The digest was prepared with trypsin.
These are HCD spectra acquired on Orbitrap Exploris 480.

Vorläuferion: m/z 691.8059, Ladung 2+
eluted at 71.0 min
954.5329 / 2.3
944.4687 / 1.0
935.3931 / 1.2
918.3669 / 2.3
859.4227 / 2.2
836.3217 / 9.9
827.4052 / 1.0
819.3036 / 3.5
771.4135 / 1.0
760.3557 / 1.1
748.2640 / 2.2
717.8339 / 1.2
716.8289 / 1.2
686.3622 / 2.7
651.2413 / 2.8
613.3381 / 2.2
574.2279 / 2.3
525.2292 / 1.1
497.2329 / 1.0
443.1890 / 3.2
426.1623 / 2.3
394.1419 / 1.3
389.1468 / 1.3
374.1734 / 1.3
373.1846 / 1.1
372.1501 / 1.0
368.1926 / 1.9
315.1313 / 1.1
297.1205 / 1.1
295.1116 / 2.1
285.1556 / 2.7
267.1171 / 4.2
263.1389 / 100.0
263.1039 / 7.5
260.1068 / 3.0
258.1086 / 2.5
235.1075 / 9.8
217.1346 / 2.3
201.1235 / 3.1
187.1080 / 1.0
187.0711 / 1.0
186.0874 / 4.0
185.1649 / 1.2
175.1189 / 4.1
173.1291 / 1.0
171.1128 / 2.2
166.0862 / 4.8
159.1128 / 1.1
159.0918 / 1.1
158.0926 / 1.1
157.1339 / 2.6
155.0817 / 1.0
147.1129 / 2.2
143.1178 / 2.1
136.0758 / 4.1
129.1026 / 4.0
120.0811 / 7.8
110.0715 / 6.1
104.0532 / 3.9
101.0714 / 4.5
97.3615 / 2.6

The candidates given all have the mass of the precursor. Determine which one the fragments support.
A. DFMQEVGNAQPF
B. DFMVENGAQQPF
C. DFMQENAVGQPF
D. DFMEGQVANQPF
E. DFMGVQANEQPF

It is C, DFMQENAVGQPF. Counting the matched b and y ions gives 5 for A, 4 for B, 7 for C, 4 for D and 4 for E.

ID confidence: 0.99
What each peak is:
166.0862  y1
263.1389  y2
263.1039  b2
394.1419  b3
651.2413  b5
836.3217  b7
935.3931  b8
373.1846  y3-H2O
374.1734  y3-NH3
748.2640  b6-NH3
819.3036  b7-NH3
918.3669  b8-NH3
235.1075  a2
143.1178  int(AV-CO)
158.0926  int(NA-CO)
171.1128  int(AV)
186.0874  int(NA)
258.1086  int(QE)
260.1068  int(MQ)
285.1556  int(NAV)
297.1205  int(ENA-H2O)
315.1313  int(ENA)
372.1501  int(QEN)
389.1468  int(MQE)
443.1890  int(QENA)
101.0714  imm Q
104.0532  imm M
120.0811  imm F